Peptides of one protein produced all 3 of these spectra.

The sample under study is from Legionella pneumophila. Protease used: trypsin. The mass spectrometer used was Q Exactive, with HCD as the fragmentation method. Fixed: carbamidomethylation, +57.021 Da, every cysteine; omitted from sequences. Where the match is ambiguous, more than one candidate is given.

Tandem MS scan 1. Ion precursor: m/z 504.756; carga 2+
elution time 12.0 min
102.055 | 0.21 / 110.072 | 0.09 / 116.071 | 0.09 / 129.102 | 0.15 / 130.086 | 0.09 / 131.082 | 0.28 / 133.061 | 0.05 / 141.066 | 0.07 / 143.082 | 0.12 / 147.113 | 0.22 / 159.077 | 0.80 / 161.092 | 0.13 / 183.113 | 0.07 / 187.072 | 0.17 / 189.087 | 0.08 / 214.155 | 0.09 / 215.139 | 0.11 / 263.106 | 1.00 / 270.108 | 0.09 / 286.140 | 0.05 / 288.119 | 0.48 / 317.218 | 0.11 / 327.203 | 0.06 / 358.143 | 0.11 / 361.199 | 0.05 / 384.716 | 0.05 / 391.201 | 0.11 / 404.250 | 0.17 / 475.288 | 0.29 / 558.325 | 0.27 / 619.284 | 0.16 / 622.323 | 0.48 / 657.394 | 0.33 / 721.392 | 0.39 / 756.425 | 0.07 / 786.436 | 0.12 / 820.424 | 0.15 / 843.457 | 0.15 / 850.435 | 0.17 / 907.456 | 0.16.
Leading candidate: TGEVM(+15.99)ASGLK 99%
Marked peaks: 147.113 [y1+]; 317.218 [y3+]; 404.250 [y4+]; 475.288 [y5+]; 622.323 [y6+]; 721.392 [y7+]; 361.199 [y7++]; 850.435 [y8+]; 907.456 [y9+]; 159.077 [b2+]; 288.119 [b3+]; 129.102 [y1-H2O+]; 130.086 [y1-NH3+]; 558.325 [y6-CH4SO+]; 657.394 [y7-CH4SO+]; 786.436 [y8-CH4SO+]; 843.457 [y9-CH4SO+]; 141.066 [b2-H2O+]; 270.108 [b3-H2O+]; 131.082 [a2+]; 187.072 [internal GE]; 286.140 [internal GEV]; 102.055 [immonium E]

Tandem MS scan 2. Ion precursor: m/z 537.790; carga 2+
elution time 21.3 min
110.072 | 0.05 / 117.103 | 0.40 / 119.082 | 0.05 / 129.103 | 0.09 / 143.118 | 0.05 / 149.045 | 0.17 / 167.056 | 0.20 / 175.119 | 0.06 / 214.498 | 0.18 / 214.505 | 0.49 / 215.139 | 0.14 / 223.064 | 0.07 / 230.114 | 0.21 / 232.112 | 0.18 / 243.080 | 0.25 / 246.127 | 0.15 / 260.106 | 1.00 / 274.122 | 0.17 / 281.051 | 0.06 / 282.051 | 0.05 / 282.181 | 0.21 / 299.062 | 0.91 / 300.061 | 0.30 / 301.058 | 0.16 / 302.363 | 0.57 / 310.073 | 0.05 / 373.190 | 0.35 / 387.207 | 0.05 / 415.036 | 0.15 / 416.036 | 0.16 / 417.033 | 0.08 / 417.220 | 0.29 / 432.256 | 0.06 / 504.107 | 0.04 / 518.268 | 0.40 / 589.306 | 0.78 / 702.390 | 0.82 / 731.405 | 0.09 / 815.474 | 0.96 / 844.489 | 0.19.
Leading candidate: VCILATGGAGR 99%
Marked peaks: 175.119 [y1+]; 417.220 [y5+]; 518.268 [y6+]; 589.306 [y7+]; 702.390 [y8+]; 815.474 [y9+]; 260.106 [b2+]; 373.190 [b3+]; 232.112 [a2+]; 230.114 [internal ATG]; 246.127 [internal CI-CO]; 274.122 [internal CI]; 387.207 [internal CIL]

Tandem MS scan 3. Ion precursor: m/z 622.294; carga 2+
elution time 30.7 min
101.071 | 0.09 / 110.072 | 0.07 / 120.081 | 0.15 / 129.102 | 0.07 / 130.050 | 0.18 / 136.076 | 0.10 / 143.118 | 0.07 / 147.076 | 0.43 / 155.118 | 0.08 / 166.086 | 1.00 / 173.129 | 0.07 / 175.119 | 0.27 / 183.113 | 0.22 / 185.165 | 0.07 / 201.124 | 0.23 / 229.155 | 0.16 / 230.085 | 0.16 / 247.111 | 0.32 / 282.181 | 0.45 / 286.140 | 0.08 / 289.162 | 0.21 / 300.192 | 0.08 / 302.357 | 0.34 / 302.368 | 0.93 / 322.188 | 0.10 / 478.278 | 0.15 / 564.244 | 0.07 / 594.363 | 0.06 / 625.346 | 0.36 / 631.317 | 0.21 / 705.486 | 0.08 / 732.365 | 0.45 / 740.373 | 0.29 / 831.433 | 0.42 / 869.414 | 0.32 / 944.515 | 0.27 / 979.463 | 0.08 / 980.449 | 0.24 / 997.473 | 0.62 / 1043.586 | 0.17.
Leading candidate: VM(+15.99)QEDFGVFR 99%
Marked peaks: 175.119 [y1+]; 322.188 [y2+]; 478.278 [y4+]; 625.346 [y5+]; 740.373 [y6+]; 869.414 [y7+]; 997.473 [y8+]; 247.111 [b2+]; 979.463 [y8-H2O+]; 980.449 [y8-NH3+]; 564.244 [y9-NH3++]; 183.113 [b2-CH4SO+]; 101.071 [immonium Q]; 120.081 [immonium F]
Further peaks fit a co-eluting peptide: VTVIVTGLGDNR, charge 2, m/z 622.36; its peaks: 201.124 [b2+]; 289.162 [y2+]; 300.192 [b3+]; 631.317 [y6+]; 732.365 [y7+]; 831.433 [y8+]; 944.515 [y9+]; 1043.586 [y10+]

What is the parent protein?
Succinate dehydrogenase flavoprotein subunit (sdhA, A0AAN5KTJ4).

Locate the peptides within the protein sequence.
VCILATGGAGR (197-207), VMQEDFGVFR (467-476), TGEVMASGLK (477-486).

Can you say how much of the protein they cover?
They account for 31 of the protein's 589 residues (5%).